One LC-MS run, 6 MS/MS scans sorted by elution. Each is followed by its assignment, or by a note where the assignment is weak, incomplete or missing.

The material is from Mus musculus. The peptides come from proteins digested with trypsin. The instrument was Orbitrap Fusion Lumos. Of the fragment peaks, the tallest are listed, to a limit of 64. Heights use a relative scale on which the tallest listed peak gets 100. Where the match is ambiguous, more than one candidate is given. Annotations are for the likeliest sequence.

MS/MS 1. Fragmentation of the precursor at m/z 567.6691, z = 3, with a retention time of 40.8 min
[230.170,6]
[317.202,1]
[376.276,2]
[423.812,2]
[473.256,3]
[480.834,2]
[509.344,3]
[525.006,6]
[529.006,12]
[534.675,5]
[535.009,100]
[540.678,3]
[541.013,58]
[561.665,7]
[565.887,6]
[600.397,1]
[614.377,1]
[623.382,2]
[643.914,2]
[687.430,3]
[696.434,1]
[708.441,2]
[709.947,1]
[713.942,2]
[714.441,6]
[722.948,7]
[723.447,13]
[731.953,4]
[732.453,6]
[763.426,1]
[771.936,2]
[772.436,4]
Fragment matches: 376.276 is y1, 423.812 is y3^2+, 480.834 is y4^2+, 509.344 is y5^2+, 565.887 is y6^2+, 317.202 is b1, 600.397 is y7-H3PO4^2+, 643.914 is y8-H3PO4^2+, 473.256 is b3-H3PO4, 614.377 is b8-H3PO4^2+, 535.009 is parent-H3PO4^3+, 561.665 is parent-H2O^3+, 230.170 is intact tag
Suggested sequence: [TMT6plex]-SSS[Phospho]LGNLK[TMT6plex]K[TMT6plex]
Confidence: very likely, 85%
Alternatives: [TMT6plex]-SS[Phospho]SLGNLK[TMT6plex]K[TMT6plex] (long shot, 10%)
Too few site-determining ions to place the modification firmly.
Mass error: +0.7 ppm
Species: Mus musculus
Order not fixed by the main ion series: S2-S3, L7-K8

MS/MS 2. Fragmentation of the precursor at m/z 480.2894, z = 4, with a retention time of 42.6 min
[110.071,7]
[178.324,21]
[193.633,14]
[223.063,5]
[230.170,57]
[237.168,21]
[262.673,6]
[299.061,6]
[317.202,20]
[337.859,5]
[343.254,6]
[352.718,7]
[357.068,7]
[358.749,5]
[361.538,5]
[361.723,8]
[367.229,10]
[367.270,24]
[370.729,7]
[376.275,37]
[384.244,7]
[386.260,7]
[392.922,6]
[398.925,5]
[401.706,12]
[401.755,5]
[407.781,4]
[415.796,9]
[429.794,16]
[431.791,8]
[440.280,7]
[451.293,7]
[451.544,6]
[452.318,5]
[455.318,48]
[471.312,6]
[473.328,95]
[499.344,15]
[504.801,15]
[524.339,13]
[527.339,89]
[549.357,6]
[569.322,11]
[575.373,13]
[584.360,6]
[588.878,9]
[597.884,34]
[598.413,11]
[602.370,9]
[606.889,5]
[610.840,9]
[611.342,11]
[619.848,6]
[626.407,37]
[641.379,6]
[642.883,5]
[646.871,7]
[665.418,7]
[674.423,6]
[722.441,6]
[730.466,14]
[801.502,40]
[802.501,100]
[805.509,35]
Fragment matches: 376.275 is y1, 473.328 is y2, 237.168 is y2^2+, 646.871 is y7^2+, 317.202 is b1, 527.339 is b3, 626.407 is b4, 455.318 is y2-H2O, 370.729 is y5-H3PO4^2+, 549.357 is y6-H3PO4^2+, 597.884 is y7-H3PO4^2+, 575.373 is b7-H3PO4^2+, 674.423 is b9-H3PO4^2+, 386.260 is a2, 499.344 is a3, 598.413 is a4, 230.170 is intact tag
Suggested sequence: [TMT6plex]-SPLVPK[TMT6plex]S[Phospho]PTPK[TMT6plex]
Confidence: very likely, 85%
Alternatives: [TMT6plex]-SPLVPK[TMT6plex]SPT[Phospho]PK[TMT6plex] (long shot, 15%)
Too few site-determining ions to place the modification firmly.
Mass error: -1.2 ppm
Species: Mus musculus
Order not fixed by the main ion series: P2-L3, P5-T9

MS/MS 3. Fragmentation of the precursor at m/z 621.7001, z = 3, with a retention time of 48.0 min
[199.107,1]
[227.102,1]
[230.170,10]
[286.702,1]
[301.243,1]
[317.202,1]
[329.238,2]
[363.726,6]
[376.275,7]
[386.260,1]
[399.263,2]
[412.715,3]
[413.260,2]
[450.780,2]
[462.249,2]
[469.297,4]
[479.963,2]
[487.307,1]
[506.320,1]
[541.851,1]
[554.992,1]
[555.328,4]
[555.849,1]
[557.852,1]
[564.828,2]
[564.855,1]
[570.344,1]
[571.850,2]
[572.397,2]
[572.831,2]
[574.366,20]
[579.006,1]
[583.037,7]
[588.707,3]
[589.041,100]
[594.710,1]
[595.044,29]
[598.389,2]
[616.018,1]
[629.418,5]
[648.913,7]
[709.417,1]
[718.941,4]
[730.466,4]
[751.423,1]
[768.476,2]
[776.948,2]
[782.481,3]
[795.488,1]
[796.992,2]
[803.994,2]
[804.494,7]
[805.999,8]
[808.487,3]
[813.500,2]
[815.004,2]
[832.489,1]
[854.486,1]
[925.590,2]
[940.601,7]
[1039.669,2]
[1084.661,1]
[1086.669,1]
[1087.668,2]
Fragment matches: 376.275 is y1, 572.397 is y3, 286.702 is y3^2+, 629.418 is y4, 730.466 is y5, 940.601 is y7, 1039.669 is y8, 598.389 is y9^2+, 648.913 is y10^2+, 329.238 is b1, 386.260 is b2, 412.715 is b5^2+, 462.249 is b6^2+, 718.941 is y12-H3PO4^2+, 469.297 is b3-H3PO4, 570.344 is b4-H3PO4, 363.726 is b5-H3PO4^2+, 413.260 is b6-H3PO4^2+, 301.243 is a1, 589.041 is parent-H3PO4^3+, 616.018 is parent-NH3^3+, 230.170 is intact tag
Suggested sequence: [TMT6plex]-VGT[Phospho]TRVPLTGPVK[TMT6plex]
Confidence: likely, 70%
Alternatives: [TMT6plex]-VGTT[Phospho]RVPLTGPVK[TMT6plex] (long shot, 25%)
Too few site-determining ions to place the modification firmly.
Species: Mus musculus

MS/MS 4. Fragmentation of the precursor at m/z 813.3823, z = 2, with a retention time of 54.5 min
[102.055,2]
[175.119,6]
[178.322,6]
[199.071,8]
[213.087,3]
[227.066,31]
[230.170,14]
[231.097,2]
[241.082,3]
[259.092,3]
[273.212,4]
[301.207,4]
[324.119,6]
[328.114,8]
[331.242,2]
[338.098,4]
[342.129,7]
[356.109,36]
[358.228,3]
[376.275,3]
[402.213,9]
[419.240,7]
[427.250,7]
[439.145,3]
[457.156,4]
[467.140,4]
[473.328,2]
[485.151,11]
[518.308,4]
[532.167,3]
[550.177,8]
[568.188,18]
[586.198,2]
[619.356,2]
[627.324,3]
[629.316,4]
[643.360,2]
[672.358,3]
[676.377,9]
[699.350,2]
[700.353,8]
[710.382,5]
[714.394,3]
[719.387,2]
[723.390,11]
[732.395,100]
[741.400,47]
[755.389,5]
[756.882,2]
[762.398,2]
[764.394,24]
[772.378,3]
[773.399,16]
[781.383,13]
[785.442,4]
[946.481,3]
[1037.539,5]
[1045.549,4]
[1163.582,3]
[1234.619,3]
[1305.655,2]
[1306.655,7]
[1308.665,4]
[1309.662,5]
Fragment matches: 175.119 is y1, 419.240 is y3, 518.308 is y4, 619.356 is y5, 301.207 is b1, 358.228 is b2, 402.213 is y3-NH3, 1037.539 is y9-CH4SO, 427.250 is b3-H3PO4, 762.398 is b6-H3PO4, 273.212 is a1, 764.394 is parent-H3PO4^2+, 781.383 is parent-CH4SO^2+, 230.170 is intact tag
Suggested sequence: [TMT6plex]-AGS[Phospho]SFTM[Oxidation]TVPFR
Confidence: likely, 80%
Alternatives: [TMT6plex]-AGSS[Phospho]FTM[Oxidation]TVPFR (long shot, 5%); something unlisted (long shot, 15%)
Too few site-determining ions to place the modification firmly.
Species: Mus musculus

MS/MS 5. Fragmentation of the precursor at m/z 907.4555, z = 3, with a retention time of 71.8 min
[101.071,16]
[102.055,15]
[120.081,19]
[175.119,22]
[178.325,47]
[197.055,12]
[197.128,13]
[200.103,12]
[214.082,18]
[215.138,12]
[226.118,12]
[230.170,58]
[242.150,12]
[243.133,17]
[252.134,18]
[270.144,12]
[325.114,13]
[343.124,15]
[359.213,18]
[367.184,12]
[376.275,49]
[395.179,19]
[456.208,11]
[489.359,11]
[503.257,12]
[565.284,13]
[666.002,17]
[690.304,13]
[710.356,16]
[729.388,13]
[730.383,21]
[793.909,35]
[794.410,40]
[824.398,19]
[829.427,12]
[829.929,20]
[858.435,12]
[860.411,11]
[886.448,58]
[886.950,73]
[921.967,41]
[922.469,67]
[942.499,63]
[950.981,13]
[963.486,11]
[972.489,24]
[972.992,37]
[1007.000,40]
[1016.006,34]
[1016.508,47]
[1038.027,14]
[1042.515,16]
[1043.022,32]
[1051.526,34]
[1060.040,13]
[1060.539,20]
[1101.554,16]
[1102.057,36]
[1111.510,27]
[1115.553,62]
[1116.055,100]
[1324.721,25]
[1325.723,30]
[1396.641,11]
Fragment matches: 175.119 is y1, 503.257 is y4, 252.134 is y4^2+, 942.499 is y9, 1324.721 is y13, 710.356 is b4, 824.398 is b5, 1111.510 is b8, 1396.641 is b11, 101.071 is imm Q, 102.055 is imm E, 120.081 is imm F, 230.170 is intact tag, 1325.723 is y13 isotope
Suggested sequence: [TMT6plex]-IC[Methylthio]AFNTEGVGEPATIPGSVVAQER
Confidence: very likely, 90%
Mass error: -2.4 ppm
Species: Mus musculus
Order not fixed by the main ion series: I1-F4, T6-G8, V9-E11, P12-I15, P16-V20, A21-E23

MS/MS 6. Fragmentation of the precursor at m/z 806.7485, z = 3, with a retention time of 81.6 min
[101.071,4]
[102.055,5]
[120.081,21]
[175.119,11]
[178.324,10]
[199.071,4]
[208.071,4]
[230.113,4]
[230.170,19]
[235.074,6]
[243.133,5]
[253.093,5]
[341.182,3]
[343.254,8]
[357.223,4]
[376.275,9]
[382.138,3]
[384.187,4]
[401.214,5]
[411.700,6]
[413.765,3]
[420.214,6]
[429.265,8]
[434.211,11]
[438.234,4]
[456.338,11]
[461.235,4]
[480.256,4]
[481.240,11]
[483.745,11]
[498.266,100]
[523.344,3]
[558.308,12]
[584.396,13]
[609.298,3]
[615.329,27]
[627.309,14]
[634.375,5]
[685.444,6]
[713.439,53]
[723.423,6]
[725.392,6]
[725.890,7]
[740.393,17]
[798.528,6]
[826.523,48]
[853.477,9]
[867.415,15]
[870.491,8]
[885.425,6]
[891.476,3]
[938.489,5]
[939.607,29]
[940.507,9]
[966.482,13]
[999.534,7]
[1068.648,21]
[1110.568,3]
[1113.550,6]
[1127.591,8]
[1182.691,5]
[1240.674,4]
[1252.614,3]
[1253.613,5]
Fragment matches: 175.119 is y1, 401.214 is y3, 498.266 is y4, 627.309 is y5, 740.393 is y6, 853.477 is y7, 940.507 is y8, 343.254 is b1, 456.338 is b2, 584.396 is b3, 713.439 is b4, 826.523 is b5, 939.607 is b6, 1068.648 is b7, 1182.691 is b8, 384.187 is y3-NH3, 480.256 is y4-H2O, 481.240 is y4-NH3, 609.298 is y5-H2O, 1252.614 is y11-H3PO4, 685.444 is a4, 798.528 is a5, 243.133 is EI internal, 101.071 is imm Q, 102.055 is imm E, 230.170 is intact tag, 1253.613 is y11-H3PO4 isotope
Suggested sequence: [TMT6plex]-LLQEILENS[Phospho]ESLLEPPER
Confidence: very likely, 90%
Alternatives: [TMT6plex]-LLQEILENSES[Phospho]LLEPPER (long shot, 5%)
Too few site-determining ions to place the modification firmly.
Mass error: -2.4 ppm
Species: Mus musculus
Order not fixed by the main ion series: S9-E10, P16-E17